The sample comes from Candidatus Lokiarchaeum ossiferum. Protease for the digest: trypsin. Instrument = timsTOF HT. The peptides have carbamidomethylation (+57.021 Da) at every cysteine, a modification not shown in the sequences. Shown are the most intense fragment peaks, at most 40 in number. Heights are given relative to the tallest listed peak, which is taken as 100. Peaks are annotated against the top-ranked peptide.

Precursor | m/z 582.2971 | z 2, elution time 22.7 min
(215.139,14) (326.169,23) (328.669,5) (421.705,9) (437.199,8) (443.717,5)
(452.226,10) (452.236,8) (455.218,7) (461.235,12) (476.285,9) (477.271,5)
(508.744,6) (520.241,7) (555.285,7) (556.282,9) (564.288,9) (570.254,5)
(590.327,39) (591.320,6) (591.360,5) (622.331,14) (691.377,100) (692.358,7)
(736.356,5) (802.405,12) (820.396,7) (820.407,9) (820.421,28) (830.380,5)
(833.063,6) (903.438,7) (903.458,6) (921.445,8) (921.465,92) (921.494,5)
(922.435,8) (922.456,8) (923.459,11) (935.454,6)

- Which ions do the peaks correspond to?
  476.285 = y4, 590.327 = y5, 691.377 = y6, 820.421 = y7, 921.465 = y8, 461.235 = y8++, 802.405 = y7-H2O, 903.458 = y8-H2O, 452.226 = y8-H2O++, 326.169 = b3-H2O, 455.218 = b4-H2O, 215.139 = a2

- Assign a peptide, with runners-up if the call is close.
  EITETNSTLR
Confidence in the match: 0.99

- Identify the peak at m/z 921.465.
  You are looking at y8 at m/z 921.465, which corresponds to the last 8 residues (TETNSTLR), charge 1+.

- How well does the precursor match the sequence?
  m/z (calc) = 582.2988; error = -2.9 ppm.

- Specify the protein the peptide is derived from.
  Chromosome partition protein Smc (NEF87_001709, A0ABY6HS80), residues 111 to 120.

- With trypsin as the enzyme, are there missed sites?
  None were missed.